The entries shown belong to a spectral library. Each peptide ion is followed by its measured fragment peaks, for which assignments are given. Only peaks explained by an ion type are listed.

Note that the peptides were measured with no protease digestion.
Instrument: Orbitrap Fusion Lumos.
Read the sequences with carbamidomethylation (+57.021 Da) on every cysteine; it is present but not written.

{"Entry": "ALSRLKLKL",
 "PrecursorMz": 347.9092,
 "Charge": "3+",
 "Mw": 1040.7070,
 "productMz": [132.102,157.133,185.128,242.186,243.170,260.196,357.223,373.281,483.364,485.318,501.374,669.439,754.529,782.524,839.581,840.571,857.591,952.663,953.648,970.674],
 "y": [6,52,5,13,8,25,10,3,2,38,3,7,4,3,47,6,100,7,3,38],
 "ion": ["y1","a2","b2","y2-18","y2-17","y2","int LSR","y3","y4-18","int SRLK","y4","b6","a7","b7","y7-18","y7-17","y7","y8-18","y8-17","y8"]}
How sure: 0.99